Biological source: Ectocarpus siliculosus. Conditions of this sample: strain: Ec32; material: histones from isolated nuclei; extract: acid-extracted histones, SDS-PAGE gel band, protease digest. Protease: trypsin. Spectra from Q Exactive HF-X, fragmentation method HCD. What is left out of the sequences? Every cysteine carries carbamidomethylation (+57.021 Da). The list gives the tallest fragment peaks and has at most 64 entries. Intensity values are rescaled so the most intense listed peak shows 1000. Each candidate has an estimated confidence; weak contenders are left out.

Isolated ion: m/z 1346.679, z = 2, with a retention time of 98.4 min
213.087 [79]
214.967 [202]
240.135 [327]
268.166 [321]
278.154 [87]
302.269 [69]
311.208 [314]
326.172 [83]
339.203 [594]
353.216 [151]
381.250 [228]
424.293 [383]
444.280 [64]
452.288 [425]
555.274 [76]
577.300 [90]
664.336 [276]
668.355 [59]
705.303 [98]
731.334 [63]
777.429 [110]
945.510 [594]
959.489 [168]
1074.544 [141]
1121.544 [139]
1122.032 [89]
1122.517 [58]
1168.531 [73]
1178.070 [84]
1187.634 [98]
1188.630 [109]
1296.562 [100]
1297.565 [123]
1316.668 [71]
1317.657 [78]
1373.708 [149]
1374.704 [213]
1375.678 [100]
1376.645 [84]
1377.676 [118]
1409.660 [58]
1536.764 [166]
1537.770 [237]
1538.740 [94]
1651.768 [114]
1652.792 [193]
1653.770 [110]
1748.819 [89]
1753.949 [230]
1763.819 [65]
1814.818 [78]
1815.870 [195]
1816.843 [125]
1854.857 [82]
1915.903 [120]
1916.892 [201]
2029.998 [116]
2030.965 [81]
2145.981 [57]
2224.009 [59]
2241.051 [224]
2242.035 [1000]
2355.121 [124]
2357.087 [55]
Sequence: APAVLPDLTYDYGELEPAISGEIMK
Probability correct: 99%
Modifications: none
Intensity explained: 55%
Bonds covered: 15 of 24
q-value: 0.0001
Organism: Ectocarpus siliculosus
Neutral mass: 2691.343 Da
Stretches of unproven order: A1-A3, P6-T9, P17-A18, G21-I23, M24-K25
Interpreted peaks: [(240.135, "b_3"), (268.166, "internal PAV"), (278.154, "y_2"), (311.208, "a_4"), (326.172, "internal LPD"), (339.203, "b_4"), (381.250, "internal PAVL"), (424.293, "a_5"), (452.288, "b_5"), (577.300, "y_5"), (664.336, "y_6"), (777.429, "y_7"), (945.510, "y_9"), (1074.544, "y_10"), (1187.634, "y_11"), (1188.630, "y_11 13C"), (1316.668, "y_12"), (1373.708, "y_13"), (1374.704, "y_13 13C"), (1536.764, "y_14"), (1537.770, "y_14 13C"), (1651.768, "y_15"), (1814.818, "y_16"), (1915.903, "b_18"), (1916.892, "b_18 13C"), (2224.009, "y_20-NH3"), (2241.051, "y_20")]